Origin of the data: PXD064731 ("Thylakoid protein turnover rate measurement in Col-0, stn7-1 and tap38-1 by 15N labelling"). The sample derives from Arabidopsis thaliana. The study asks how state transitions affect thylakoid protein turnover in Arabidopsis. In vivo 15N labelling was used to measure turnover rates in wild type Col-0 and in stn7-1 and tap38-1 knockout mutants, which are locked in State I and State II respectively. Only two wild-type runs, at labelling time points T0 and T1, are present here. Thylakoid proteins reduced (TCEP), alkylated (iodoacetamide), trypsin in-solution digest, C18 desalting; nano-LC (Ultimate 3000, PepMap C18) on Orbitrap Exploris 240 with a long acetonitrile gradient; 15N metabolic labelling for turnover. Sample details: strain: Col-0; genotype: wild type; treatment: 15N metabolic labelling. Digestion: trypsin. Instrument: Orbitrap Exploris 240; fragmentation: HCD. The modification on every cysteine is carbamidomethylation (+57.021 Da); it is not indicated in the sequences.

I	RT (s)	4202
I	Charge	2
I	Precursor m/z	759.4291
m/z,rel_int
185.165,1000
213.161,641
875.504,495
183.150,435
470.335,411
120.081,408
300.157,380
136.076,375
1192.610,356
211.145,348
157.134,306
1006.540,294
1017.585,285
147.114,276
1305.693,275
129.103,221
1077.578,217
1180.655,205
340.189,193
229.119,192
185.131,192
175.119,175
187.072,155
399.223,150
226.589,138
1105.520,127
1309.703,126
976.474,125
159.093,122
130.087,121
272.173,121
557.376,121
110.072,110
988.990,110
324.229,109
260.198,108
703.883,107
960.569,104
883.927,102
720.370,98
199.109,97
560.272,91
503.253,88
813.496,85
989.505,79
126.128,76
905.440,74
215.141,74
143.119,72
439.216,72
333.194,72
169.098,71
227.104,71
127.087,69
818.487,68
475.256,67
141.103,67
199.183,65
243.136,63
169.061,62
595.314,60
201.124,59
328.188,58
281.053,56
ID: LVIDAMGNFSPILK, near certain
Molecular formula: C70H116N16O19S | Calculated mass: 1516.8323 Da | Mass error: +7.4 ppm | Explained intensity: 59% | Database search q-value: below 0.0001 | Precursor neutral mass: 1516.844 Da | Residues the ladder does not order: L1-V2, N8-S10, P11-I12
Assigned peaks: 147.114 -> y1 +K, 260.198 -> y2 +L, 470.335 -> y4 +PI, 818.487 -> y7 +NFS, 875.504 -> y8 +G, 1006.540 -> y9 +M, 1077.578 -> y10 +A, 1192.610 -> y11 +D, 1305.693 -> y12 +I, 213.161 -> b2 +LV, 129.103 -> y1-H2O, 130.087 -> y1-NH3, 185.165 -> a2, 183.150 -> PI-CO internal, 187.072 -> DA internal, 201.124 -> ID-CO internal, 211.145 -> PI internal, 229.119 -> ID internal, 300.157 -> IDA internal, 324.229 -> PIL internal, 328.188 -> VID internal, 399.223 -> VIDA internal, 120.081 -> imm(F)